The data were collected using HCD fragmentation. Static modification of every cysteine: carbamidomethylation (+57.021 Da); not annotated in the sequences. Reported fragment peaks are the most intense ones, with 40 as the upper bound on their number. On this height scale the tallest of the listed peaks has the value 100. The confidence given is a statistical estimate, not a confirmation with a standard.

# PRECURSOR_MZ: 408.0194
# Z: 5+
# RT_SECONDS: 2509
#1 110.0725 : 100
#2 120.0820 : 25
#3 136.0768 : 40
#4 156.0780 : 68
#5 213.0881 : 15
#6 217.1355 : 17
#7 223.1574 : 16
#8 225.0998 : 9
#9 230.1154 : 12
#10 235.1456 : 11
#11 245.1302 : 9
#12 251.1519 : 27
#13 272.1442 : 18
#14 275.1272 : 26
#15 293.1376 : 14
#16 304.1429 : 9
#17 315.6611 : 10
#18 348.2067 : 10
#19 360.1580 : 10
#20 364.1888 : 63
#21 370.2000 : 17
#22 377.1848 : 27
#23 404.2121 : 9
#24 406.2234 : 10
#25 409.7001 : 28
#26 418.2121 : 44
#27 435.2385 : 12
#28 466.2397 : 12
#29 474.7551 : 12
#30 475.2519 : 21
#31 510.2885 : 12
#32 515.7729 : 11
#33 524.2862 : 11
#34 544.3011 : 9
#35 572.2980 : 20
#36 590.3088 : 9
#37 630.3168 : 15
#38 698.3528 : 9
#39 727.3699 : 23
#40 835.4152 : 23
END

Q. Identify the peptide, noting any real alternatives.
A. FPDQPIHIVYVPSHLHH 0.99

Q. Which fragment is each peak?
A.
110.0725	immonium H
156.0780	y1
364.1888	y6(2+)
418.2121	b7(2+)
136.0768	y3(3+)
409.7001	b7-NH3(2+)
251.1519	internal IH
275.1272	y2-H2O
120.0820	immonium F
835.4152	b7
727.3699	y6
572.2980	internal PSHLH
272.1442	y4(2+)
217.1355	a2
223.1574	internal IH-CO
630.3168	y5
213.0881	internal PD
293.1376	y2
474.7551	b8(2+)
435.2385	internal PSHL
466.2397	b8-NH3(2+)
515.7729	b9-NH3(2+)
524.2862	b9(2+)
315.6611	y5(2+)
406.2234	y3
348.2067	internal PIH
360.1580	b3
698.3528	b6
225.0998	internal SH
245.1302	b2

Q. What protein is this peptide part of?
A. [Pyruvate dehydrogenase (acetyl-transferring)] kinase isozyme 4, mitochondrial (PDK4, Q16654), residues 234 to 250.